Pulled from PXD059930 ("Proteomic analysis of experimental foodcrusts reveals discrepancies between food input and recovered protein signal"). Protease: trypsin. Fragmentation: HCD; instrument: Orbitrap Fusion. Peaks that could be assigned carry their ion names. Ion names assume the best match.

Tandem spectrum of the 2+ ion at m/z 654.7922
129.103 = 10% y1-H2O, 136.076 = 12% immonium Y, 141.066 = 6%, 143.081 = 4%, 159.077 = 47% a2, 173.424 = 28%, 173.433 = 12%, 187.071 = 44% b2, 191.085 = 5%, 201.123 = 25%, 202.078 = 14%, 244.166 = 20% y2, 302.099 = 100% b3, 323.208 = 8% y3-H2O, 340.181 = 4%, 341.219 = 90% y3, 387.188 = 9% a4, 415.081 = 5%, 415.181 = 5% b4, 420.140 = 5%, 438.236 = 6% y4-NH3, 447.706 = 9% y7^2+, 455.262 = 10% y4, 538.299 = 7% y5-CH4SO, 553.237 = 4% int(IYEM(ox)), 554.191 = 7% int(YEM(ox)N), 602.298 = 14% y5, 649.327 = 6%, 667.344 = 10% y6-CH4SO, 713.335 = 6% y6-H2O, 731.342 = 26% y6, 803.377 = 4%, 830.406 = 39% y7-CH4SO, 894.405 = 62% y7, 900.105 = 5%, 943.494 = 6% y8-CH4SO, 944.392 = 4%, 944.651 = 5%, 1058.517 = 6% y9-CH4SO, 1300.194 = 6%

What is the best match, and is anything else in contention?
DADIYEM(ox)NPPK
Probability: 0.99
Lower-ranked matches: none found

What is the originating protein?
Myosin heavy chain, fast skeletal muscle-like (LOC106593196, A0ABM3E517, Salmo salar), residues 79 to 89 (shared; other genes: 17).

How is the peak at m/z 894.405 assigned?
m/z 894.405 represents y7, namely the last 7 residues (YEMNPPK), charge 1+.